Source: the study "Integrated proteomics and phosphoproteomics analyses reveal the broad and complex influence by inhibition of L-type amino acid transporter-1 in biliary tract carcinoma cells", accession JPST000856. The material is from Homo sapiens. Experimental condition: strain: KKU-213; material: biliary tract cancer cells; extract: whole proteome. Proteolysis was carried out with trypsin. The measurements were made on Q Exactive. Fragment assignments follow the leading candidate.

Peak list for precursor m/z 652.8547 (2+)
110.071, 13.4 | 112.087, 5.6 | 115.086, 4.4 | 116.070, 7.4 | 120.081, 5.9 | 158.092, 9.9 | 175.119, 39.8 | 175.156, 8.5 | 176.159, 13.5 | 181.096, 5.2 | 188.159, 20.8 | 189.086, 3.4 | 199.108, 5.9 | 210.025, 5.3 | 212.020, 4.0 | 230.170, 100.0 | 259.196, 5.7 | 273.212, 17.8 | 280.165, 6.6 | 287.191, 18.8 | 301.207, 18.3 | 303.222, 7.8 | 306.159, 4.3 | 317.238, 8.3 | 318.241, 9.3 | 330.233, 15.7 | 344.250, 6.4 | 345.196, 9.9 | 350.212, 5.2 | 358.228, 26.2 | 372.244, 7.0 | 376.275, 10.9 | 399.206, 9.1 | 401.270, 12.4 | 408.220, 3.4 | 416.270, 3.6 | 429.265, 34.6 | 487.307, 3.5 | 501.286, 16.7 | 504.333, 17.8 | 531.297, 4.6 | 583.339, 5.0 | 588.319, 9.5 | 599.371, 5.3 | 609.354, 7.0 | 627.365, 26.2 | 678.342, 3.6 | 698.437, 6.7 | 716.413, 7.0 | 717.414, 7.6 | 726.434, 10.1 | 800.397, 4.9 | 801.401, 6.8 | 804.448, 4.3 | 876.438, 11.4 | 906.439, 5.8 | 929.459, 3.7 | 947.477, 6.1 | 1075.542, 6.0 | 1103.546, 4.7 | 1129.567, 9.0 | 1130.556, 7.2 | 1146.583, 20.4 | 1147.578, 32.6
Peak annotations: y1 = 175.119, y6 = 678.342, y8 = 876.438, y9 = 947.477, b1 = 287.191, b2 = 358.228, b3 = 429.265, b5 = 627.365, b6 = 726.434, y1-NH3 = 158.092, y9-H2O = 929.459, b5-H2O = 609.354, a1 = 259.196, a2 = 330.233, a3 = 401.270, a5 = 599.371, a6 = 698.437, immonium R-NH3 = 112.087, tag ion = 230.170
Leading candidate: (tmt)-GAAPTVTSSER, firm
Formula: C51[13C]4H94N15[15N]O20 | Theoretical neutral mass: 1303.6935 Da | Precursor mass error: +1.0 ppm | Share of listed intensity explained: 47% | Cleavages seen: 6 of 10 | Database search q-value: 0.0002 | Protein's organism: Homo sapiens
Likely interfering peptide: (tmt)-AAESPDQK(tmt), charge 2, m/z 652.37; its peaks: b2 = 372.244, y1 = 376.275, b3 = 501.286, y2 = 504.333, b4 = 588.319, y4 = 716.413, b6 = 800.397